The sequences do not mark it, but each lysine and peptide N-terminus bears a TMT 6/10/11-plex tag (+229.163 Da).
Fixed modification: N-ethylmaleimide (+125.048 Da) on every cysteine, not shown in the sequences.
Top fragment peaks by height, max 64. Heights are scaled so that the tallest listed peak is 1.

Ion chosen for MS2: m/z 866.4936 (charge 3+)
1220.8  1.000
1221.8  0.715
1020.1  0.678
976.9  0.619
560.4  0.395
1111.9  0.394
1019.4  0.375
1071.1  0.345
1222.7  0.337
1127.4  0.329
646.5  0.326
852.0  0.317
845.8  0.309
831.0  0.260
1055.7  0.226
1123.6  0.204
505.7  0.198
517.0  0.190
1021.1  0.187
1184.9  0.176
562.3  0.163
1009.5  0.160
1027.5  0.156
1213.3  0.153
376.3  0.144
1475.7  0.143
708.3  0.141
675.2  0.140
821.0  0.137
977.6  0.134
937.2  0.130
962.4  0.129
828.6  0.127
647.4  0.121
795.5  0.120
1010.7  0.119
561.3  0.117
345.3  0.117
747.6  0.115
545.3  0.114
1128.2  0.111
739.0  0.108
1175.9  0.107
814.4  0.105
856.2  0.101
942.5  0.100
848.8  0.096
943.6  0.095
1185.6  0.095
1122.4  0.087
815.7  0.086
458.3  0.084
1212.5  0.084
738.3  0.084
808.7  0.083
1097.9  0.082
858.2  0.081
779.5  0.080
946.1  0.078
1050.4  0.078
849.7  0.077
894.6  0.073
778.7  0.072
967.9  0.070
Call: DLSTPAQYSLMEKDALK (99%)
Calculated mass: 2596.4391 Da
Explained intensity: 34%
Cleavages seen: 10 of 16
Precursor neutral mass: 2596.459 Da
Order taken from the database: P5-A6, Y8-E12, A15-L16
Assigned peaks: 345.3 [b1] | 376.3 [y1] | 458.3 [b2] | 517.0 [y5^2] | 545.3 [b3] | 560.4 [y3] | 561.3 [y3 iso1] | 646.5 [b4] | 647.4 [b4 iso1] | 675.2 [y4] | 814.4 [b6] | 828.6 [y10^2] | 942.5 [b7] | 962.4 [b13^2] | 967.9 [y13-H2O^2] | 976.9 [y13^2] | 1019.4 [b14^2] | 1027.5 [y14^2] | 1111.9 [b16^2] | 1127.4 [y16^2]

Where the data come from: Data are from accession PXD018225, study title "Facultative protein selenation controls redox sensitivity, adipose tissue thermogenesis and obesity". Sample organism: Mus musculus. The digest was prepared with trypsin. Data were collected with CID fragmentation on LTQ Orbitrap Velos. Fragments were measured at unit resolution, so match them within 0.5 m/z.